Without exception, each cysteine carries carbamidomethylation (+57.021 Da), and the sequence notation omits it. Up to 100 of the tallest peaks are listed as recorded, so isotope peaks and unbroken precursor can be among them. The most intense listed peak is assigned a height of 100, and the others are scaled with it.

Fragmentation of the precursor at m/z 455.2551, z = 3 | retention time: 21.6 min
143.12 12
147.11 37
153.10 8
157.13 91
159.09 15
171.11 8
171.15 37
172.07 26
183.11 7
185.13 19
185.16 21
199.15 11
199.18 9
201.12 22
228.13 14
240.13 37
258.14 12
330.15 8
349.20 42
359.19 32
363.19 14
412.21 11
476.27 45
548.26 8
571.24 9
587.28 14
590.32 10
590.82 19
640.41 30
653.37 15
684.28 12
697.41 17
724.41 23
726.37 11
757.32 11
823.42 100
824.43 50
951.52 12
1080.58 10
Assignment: ALVEKPYSLSEK
Estimated confidence: very strong, 99%
Mods: none
Elemental formula: C62H102N14O20
Theoretical neutral mass: 1362.7395 Da
Share of listed intensity explained: 51%
Precursor neutral mass: 1362.743 Da
Order taken from the database: A1-L2, Y7-S8, S10-E11
Peak assignments:
ion	m/z
y1	147.11
a2	157.13
internal-SL-H2O	183.11
b2	185.13
internal-SL	201.12
y2-H2O	258.14
y3	363.19
y7²⁺	412.21
y4	476.27
y10²⁺	590.32
y6	726.37
y7	823.42
y7 isotope	824.43
y8	951.52
y9	1080.58

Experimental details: Recorded for this sample: organism: Plasmodium falciparum; strain: NF54; extract: streptavidin pull-down of biotinylated proteins; method: nanoLC-MS/MS Orbitrap Exploris 480 DDA positive mode. The peptides come from proteins digested with trypsin. The experiment used HCD for fragmentation.